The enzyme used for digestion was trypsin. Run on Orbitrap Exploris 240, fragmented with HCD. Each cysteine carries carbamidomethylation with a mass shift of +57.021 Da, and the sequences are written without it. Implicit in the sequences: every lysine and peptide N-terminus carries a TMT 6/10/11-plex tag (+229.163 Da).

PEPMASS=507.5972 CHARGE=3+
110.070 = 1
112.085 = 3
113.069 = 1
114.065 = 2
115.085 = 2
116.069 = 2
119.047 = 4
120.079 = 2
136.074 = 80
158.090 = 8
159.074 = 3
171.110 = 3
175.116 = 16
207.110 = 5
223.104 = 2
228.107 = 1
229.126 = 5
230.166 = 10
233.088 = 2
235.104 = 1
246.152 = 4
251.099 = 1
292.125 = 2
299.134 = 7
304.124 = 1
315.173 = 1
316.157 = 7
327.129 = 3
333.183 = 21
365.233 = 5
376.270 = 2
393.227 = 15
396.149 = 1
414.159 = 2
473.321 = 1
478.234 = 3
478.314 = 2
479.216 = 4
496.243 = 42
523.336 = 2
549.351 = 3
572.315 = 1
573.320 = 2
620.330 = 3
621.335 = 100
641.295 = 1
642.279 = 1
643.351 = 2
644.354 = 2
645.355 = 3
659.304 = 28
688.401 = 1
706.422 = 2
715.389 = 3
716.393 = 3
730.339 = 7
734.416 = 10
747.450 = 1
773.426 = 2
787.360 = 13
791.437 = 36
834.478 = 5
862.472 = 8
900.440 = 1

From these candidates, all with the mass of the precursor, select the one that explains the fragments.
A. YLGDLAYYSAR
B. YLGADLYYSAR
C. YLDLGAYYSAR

C fits best. b and y ions matched in the spectrum: 9 for A, 7 for B and 13 for C.

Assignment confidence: 99%
Ions assigned:
m/z 621.335: b3
m/z 136.074: imm. Y
m/z 496.243: y4
m/z 791.437: b5
m/z 659.304: y5
m/z 333.183: y3
m/z 175.116: y1
m/z 393.227: b1
m/z 787.360: y7
m/z 734.416: b4
m/z 230.166: intact tag
m/z 862.472: b6
m/z 158.090: y1-NH3
m/z 730.339: y6
m/z 299.134: internal YY-CO
m/z 316.157: y3-NH3
m/z 834.478: a6
m/z 207.110: internal AY-CO
m/z 365.233: a1
m/z 229.126: y2-NH3
m/z 246.152: y2
m/z 479.216: y4-NH3
m/z 159.074: internal SA
m/z 112.085: imm. R-NH3
m/z 478.234: y4-H2O
m/z 171.110: internal LG
m/z 327.129: internal YY
m/z 478.314: a2
m/z 706.422: a4
m/z 223.104: internal YS-CO
m/z 292.125: internal GAY
m/z 233.088: internal YS-H2O
m/z 414.159: internal YYS
m/z 773.426: b5-H2O
m/z 251.099: internal YS
m/z 642.279: y5-NH3
m/z 641.295: y5-H2O
m/z 235.104: internal AY
m/z 900.440: y8
m/z 396.149: internal YYS-H2O
m/z 315.173: y3-H2O